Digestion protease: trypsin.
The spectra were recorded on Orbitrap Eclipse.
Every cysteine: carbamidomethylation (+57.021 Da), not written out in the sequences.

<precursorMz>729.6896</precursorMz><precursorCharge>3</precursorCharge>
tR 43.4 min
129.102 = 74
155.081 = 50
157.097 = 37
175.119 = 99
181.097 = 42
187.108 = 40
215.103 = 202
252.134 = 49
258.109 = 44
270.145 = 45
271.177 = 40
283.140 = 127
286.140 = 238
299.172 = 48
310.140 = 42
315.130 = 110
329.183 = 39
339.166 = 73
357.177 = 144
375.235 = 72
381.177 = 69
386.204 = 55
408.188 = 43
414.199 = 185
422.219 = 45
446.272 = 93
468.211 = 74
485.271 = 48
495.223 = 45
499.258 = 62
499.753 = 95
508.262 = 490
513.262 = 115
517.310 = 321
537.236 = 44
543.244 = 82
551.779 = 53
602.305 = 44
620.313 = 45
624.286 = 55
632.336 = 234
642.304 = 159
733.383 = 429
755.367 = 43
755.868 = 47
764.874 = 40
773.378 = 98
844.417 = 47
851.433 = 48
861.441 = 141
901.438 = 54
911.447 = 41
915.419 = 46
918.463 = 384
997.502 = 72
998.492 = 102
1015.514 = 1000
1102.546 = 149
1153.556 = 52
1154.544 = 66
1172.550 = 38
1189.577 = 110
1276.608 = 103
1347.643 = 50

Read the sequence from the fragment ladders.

Converting the precursor at m/z 729.6896 (3+) to neutral mass gives 2186.047 Da.

Beginning at water plus a proton (19.018), read the y ions from the C-terminus:
y1 175.119: +156.101 = R
y3 375.235: +200.116 = a gap (could be L/I + S, or T + V, in either order)
y4 446.272: +71.037 = A
y5 517.310: +71.038 = A
y6 632.336: +115.026 = D
y7 733.383: +101.047 = T
y8 861.441: +128.058 = Q
y9 918.463: +57.022 = G
y10 1015.514: +97.051 = P
y11 1102.546: +87.032 = S
y12 1189.577: +87.031 = S
y13 1276.608: +87.031 = S
y14 1347.643: +71.035 = A
Last y -> MH+ (whole peptide): 839.41 = a stretch that the mass alone does not identify

Beginning at a proton (1.007), read the b ions from the N-terminus:
b2 215.103: +214.096 = a gap (could be D + V, in either order)
b3 286.140: +71.037 = A
b4 357.177: +71.037 = A
b5 414.199: +57.022 = G
b6 513.262: +99.063 = V
b7 642.304: +129.042 = E
b(n) 911.447: +269.143 = a stretch that the mass alone does not identify
b(n) 1172.550: +261.103 = a gap (could be F + N, in either order)

b 642.304 plus y 1347.643 differs from the neutral mass plus two protons by 198.11 = a gap (could be P + T, in either order)

What the steps support is [214.096]AAGVE[198.11]ASSSPGQTDAA[200.116]R; they leave the rest open.

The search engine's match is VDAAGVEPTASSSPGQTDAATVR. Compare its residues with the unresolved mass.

- VD: calculated 214.095, observed 214.096
- PT: calculated 198.100, observed 198.11
- TV: calculated 200.116, observed 200.116
The peptide's calculated mass is 2186.045 Da.

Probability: 99%
Fragment matches: y10 (1015.514), y10²⁺ (508.262), y7 (733.383), y9 (918.463), y5 (517.310), b3 (286.140), y6 (632.336), b2 (215.103), b5 (414.199), b7 (642.304), y11 (1102.546), b4 (357.177), y8 (861.441), int(PGQ) (283.140), b6 (513.262), y12 (1189.577), int(DAAG) (315.130), y13 (1276.608), y1 (175.119), y16²⁺ (773.378), y10-NH3²⁺ (499.753), y4 (446.272), int(GV-CO) (129.102), b4-H2O (339.166), y10-H2O (997.502), y3 (375.235), y10-H2O²⁺ (499.258), a5 (386.204), y9-NH3 (901.438), y11²⁺ (551.779), y14 (1347.643), int(PG) (155.081), int(PTA-H2O) (252.134), a6 (485.271), int(AAGV) (299.172), y8-NH3 (844.417), y8-H2O²⁺ (422.219), int(PTA) (270.145), int(DAA) (258.109), b10 (911.447), a2 (187.108), a4 (329.183), b13 (1172.550), int(GV) (157.097)